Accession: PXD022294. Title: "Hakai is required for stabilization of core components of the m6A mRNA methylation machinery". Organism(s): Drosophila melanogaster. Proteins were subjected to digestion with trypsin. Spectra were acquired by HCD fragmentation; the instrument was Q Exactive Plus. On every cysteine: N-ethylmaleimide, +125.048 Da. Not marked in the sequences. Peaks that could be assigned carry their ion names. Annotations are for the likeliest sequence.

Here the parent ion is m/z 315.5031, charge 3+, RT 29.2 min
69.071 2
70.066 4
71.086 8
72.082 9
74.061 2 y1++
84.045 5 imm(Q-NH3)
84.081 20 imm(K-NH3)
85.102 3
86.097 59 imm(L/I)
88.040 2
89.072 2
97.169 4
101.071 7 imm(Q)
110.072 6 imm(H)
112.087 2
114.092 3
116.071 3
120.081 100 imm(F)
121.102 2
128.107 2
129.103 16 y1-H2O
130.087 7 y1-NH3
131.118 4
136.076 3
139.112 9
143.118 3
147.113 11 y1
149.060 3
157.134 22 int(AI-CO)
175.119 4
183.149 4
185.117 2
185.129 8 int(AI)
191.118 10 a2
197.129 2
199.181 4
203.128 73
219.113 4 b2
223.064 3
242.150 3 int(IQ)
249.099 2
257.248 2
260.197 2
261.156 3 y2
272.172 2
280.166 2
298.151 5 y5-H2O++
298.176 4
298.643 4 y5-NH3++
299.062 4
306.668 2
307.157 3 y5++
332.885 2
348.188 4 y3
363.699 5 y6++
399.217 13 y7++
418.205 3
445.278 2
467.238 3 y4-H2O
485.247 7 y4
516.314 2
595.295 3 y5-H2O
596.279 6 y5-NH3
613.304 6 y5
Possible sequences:
#1 FAIQHSNK (confident)
Modified residues: none
Matched intensity: 65%
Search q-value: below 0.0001
Measured neutral mass: 943.487 Da